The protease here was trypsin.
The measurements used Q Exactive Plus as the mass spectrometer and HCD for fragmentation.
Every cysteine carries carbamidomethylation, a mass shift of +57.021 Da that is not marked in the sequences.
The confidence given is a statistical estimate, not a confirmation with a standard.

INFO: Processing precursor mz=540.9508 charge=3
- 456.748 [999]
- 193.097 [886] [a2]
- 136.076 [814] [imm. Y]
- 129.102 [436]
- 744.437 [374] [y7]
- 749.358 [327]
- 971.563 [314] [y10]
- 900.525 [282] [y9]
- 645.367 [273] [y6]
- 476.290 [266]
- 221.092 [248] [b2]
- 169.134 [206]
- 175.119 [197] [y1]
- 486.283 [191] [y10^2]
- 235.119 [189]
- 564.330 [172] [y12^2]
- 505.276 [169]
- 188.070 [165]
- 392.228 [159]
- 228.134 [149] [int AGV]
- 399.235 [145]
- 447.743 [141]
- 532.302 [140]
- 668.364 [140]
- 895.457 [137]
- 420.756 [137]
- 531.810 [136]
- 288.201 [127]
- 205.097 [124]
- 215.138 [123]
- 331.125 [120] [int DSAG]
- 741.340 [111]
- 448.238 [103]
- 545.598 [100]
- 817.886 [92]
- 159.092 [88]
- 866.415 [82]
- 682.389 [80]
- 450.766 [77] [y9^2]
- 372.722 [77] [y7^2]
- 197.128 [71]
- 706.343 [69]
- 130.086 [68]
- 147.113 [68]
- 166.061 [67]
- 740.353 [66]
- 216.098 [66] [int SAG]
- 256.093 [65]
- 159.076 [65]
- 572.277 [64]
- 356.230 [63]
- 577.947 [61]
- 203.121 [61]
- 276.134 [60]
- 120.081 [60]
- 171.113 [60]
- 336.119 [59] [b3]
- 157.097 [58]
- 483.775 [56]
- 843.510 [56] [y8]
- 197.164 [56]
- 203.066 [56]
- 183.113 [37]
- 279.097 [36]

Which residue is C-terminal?
R (arginine).

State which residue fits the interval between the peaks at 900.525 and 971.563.
The spacing comes out at 71.038. That corresponds to alanine (A), residue mass 71.037.

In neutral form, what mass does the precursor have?
1619.831 Da, obtained as 3 × (m/z − 1.00728).

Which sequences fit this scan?
GYDSAGVAGVVGGKVER (99%)

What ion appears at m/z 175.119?
m/z 175.119 represents y1, namely the last residue (R), charge 1+.

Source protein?
Glutamine--fructose-6-phosphate aminotransferase [isomerizing] (glmS, Q9ABV2), residues 28 to 44.

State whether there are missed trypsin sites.
Missed after K14; count 1.

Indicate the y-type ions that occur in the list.
y1, y6, y7, y8, y9, y10 and y12.